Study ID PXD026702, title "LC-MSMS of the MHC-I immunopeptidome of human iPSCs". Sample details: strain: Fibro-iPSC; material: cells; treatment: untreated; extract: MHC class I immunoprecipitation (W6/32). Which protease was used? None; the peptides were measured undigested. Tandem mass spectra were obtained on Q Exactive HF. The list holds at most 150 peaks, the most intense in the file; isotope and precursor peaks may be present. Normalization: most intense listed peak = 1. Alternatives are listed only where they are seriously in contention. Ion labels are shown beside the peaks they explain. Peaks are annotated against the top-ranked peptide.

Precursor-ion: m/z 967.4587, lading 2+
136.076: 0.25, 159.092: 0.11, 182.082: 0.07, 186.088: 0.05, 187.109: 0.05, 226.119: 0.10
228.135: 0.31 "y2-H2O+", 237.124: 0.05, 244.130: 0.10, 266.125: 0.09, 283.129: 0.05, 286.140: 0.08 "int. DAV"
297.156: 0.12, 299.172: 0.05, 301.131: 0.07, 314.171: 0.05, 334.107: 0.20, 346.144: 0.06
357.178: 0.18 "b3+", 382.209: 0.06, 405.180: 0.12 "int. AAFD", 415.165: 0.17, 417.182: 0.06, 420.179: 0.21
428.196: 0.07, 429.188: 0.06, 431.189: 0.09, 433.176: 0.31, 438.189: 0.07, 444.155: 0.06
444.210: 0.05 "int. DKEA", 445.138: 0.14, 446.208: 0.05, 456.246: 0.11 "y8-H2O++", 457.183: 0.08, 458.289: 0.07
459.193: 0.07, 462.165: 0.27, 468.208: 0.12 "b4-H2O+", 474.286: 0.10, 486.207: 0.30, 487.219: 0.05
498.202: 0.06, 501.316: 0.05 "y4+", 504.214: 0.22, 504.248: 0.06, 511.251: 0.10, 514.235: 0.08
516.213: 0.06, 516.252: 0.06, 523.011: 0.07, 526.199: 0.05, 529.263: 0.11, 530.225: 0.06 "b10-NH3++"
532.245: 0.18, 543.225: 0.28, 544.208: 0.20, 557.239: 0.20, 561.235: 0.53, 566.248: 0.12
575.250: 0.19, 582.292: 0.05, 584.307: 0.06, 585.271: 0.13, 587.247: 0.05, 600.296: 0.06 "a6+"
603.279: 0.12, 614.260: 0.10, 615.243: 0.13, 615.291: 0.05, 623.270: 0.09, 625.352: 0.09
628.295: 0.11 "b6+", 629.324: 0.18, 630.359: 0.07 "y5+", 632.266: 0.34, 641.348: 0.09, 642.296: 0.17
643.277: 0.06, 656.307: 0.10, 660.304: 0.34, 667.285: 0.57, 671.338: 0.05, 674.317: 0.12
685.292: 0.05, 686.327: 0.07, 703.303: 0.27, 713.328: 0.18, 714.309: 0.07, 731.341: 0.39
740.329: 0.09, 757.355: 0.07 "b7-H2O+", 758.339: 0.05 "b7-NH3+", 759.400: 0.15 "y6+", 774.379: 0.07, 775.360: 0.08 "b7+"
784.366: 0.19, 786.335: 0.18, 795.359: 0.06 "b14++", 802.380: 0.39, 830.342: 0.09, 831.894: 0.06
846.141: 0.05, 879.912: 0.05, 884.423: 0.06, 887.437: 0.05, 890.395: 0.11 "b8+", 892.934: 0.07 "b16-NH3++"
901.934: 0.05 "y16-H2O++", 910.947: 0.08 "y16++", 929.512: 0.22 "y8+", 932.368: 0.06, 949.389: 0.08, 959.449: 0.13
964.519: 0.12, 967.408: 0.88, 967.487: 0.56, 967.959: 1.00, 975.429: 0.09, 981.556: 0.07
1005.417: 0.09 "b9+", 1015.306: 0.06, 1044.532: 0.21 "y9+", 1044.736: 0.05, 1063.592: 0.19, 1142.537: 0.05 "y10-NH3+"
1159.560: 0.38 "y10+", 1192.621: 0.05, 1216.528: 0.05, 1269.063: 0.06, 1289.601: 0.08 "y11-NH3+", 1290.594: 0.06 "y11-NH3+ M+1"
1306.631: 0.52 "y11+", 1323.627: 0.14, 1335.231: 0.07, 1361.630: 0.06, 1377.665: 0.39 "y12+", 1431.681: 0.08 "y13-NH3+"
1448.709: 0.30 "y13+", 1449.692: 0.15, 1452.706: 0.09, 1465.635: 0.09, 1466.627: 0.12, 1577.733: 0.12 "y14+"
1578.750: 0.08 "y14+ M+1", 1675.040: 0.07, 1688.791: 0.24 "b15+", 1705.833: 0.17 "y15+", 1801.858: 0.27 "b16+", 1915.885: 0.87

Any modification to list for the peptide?
Yes, the peptide is modified: acetylation on the N-terminus.

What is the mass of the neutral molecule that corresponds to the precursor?
1932.903 Da, obtained as 2 × (m/z − 1.00728).

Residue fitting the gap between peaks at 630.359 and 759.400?
The separation is 129.041, consistent with glutamate (E) at residue mass 129.043.

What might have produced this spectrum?
[Acetyl]-ADKEAAFDDAVEERVIN, high

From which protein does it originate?
Histone-binding protein RBBP4 (RBBP4, Q09028), residues 2 to 18.

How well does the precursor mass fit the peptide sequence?
Using the theoretical m/z of 967.4605, one obtains an error of -1.9 ppm.

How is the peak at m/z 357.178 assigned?
Peak m/z 357.178 -> b3+: the first 3 residues (ADK), charge 1+.